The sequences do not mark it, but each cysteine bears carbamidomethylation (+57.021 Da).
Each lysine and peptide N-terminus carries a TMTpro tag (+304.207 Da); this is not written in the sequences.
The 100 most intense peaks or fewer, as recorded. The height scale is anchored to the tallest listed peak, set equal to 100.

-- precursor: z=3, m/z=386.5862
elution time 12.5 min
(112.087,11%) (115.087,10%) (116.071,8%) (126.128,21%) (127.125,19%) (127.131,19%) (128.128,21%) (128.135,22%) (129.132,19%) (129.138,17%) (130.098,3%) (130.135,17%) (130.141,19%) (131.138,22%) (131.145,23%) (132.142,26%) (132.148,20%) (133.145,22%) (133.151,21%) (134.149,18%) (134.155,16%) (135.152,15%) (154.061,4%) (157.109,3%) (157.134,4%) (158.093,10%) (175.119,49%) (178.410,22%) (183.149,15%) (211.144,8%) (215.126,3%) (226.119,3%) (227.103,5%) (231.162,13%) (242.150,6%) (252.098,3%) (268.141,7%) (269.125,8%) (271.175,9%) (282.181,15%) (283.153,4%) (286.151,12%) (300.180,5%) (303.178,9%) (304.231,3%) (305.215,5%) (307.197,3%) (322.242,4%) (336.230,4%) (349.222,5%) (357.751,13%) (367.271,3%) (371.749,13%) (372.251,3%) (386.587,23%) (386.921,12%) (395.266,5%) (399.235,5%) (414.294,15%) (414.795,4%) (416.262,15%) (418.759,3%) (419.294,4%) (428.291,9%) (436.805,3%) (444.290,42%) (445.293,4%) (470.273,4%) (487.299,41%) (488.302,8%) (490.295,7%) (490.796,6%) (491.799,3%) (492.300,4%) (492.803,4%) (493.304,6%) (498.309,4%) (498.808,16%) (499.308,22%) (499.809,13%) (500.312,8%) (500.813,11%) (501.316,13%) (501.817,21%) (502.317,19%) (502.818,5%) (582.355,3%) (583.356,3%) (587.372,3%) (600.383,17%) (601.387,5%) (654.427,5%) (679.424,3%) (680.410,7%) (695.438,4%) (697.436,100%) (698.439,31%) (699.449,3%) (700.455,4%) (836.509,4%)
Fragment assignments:
m/z 175.12: y1
m/z 303.18: y2
m/z 416.26: y3
m/z 487.30: y4
m/z 600.38: y5
m/z 697.44: y6
m/z 349.22: y6^2+
m/z 231.16: b1^2+
m/z 336.23: b3^2+
m/z 371.75: b4^2+
m/z 428.29: b5^2+
m/z 157.11: y1-H2O
m/z 158.09: y1-NH3
m/z 286.15: y2-NH3
m/z 399.24: y3-NH3
m/z 470.27: y4-NH3
m/z 583.36: y5-NH3
m/z 680.41: y6-NH3
m/z 271.18: b2-NH3^2+
m/z 654.43: b3-NH3
m/z 386.59: precursor^3+
m/z 183.15: int PL-CO
m/z 211.14: int PL
m/z 242.15: int LQ
m/z 282.18: int PLA
m/z 395.27: int PLAL
m/z 112.09: imm R-NH3
m/z 305.22: whole tag
m/z 126.13: tag reporter
m/z 127.13: tag reporter
m/z 127.13: tag reporter
m/z 128.13: tag reporter
m/z 128.14: tag reporter
m/z 129.13: tag reporter
m/z 129.14: tag reporter
m/z 130.14: tag reporter
m/z 130.14: tag reporter
m/z 131.14: tag reporter
m/z 131.15: tag reporter
m/z 132.14: tag reporter
m/z 132.15: tag reporter
m/z 133.15: tag reporter
m/z 133.15: tag reporter
m/z 134.15: tag reporter
m/z 134.16: tag reporter
m/z 135.15: tag reporter
m/z 372.25: b4^2+ 13C
m/z 386.92: precursor^3+ 13C
m/z 488.30: y4 13C
m/z 601.39: y5 13C
m/z 698.44: y6 13C
m/z 699.45: y6 13C2
Putative IDs:
  RPLALQR | 98%
Mods: only the fixed ones | Precursor error: +0.2 ppm | Matched intensity: 69% | Measured neutral mass: 1156.737 Da | Order taken from the database: none

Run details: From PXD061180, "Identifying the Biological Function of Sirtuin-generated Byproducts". The sample analysed here came from Homo sapiens. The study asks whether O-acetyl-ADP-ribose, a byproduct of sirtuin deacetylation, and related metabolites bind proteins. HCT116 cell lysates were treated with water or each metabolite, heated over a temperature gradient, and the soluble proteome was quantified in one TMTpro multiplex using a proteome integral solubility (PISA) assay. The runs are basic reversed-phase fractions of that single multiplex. Experimental condition: strain: HCT116; material: cell lysate; extract: soluble fraction after 48-58 °C heat gradient; multiplexed treatments: water control, O-acetyl-ADP-ribose, ADP-ribose, nicotinamide, NAD, AMP (1 mM each). Protease used: trypsin. Spectra were recorded on Orbitrap Fusion Lumos using HCD fragmentation.